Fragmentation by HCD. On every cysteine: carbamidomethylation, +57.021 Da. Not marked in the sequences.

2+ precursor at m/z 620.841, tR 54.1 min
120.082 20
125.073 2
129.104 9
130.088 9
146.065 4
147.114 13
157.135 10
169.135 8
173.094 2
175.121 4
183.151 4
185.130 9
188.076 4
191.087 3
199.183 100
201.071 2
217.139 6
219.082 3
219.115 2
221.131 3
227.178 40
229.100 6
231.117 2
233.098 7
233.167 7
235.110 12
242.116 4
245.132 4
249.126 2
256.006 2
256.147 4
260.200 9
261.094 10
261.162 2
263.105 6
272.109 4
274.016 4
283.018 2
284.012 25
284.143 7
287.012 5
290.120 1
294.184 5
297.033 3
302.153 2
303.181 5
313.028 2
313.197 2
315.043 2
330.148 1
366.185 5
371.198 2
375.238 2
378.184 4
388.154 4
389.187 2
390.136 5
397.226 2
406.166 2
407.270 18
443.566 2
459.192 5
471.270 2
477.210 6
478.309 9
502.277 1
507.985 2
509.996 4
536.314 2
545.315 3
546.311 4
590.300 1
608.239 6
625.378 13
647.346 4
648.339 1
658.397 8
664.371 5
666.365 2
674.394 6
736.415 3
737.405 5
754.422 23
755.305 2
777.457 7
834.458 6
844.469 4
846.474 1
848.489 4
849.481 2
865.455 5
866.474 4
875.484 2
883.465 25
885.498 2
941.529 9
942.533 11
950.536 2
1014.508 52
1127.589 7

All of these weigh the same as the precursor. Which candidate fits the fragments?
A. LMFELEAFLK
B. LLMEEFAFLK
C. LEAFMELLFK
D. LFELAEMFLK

It is B, LLMEEFAFLK. The number of matched b and y ions is 7 for A, 10 for B, 4 for C and 5 for D.

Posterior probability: 99%
Matched peaks: immonium F = 120.082, y1-H2O = 129.104, y1-NH3 = 130.088, y1 = 147.114, a2 = 199.183, int. LM-CO = 217.139, int. FA = 219.115, b2 = 227.178, int. ME-CO = 233.098, int. FL-CO = 233.167, int. LM = 245.132, y2 = 260.200, int. ME = 261.094, int. FL = 261.162, int. FAF = 366.185, int. EEF-H2O = 388.154, int. MEE = 390.136, int. EEF = 406.166, y3 = 407.270, y4 = 478.309, y5 = 625.378, y6-H2O = 736.415, y6 = 754.422, y7-H2O = 865.455, y7 = 883.465, y8 = 1014.508, y9 = 1127.589